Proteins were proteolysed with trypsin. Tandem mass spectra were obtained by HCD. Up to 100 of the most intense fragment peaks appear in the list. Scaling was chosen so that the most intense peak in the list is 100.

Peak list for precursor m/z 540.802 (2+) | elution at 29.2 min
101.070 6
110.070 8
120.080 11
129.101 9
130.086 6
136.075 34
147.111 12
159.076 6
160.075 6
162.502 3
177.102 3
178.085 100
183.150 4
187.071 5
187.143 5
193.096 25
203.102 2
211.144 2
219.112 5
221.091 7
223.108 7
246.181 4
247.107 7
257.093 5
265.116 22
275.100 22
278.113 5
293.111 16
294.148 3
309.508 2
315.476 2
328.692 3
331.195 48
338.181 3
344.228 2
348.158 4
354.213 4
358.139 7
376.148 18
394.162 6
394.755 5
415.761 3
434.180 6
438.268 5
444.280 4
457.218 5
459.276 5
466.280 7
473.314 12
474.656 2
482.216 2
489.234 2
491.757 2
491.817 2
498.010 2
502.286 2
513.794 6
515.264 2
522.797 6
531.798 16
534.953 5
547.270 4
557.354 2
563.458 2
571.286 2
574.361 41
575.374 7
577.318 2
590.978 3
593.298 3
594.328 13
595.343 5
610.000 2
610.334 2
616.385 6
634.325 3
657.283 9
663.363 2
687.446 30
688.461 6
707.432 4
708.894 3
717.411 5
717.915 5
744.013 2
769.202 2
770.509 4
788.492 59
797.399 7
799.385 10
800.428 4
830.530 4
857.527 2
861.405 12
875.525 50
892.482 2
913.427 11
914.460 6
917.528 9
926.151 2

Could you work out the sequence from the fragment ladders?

Precursor m/z 540.802, charge 2+, neutral mass 1079.589 Da.

The y ions, taken from the C-terminus, build up from water plus a proton (19.018):
y1 147.111: +128.093 = K
y2 246.181: +99.070 = V
y4 473.314: +227.133 = possibly A + R, or L/I + N, or Q + V (order not shown)
y5 574.361: +101.047 = T
y6 687.446: +113.085 = L/I
y7 788.492: +101.046 = T
y8 875.525: +87.033 = S
Remaining mass between the last y ion and MH+: 205.07 = Y with the terminal +42.01

Beginning at a proton (1.007), read the b ions from the N-terminus:
b2 293.111: +292.104 = possibly E + Y (order not shown)
b3 394.162: +101.051 = T

From these steps alone: [Acetyl]-YSTLT<gap 227.133>VK. Each L may be isoleucine.

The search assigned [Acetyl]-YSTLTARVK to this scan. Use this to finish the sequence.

227.133 Da is AR, whose residues add up to 227.138.
Peptide mass: 1079.598 Da (calculated).

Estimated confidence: near certain
Assignments:
  178.085 a1
  788.492 y7
  875.525 y8
  574.361 y5
  136.075 Y immonium
  687.446 y6
  265.116 a2
  275.100 b2-H2O
  376.148 b3-H2O
  531.798 prec-H2O++
  293.111 b2
  473.314 y4
  147.111 y1
  129.101 y1-H2O
  130.086 y1-NH3
  394.162 b3
  438.268 y8++
  394.755 y7++
  246.181 y2
  857.527 y8-H2O
  344.228 y6++
  489.234 b4-H2O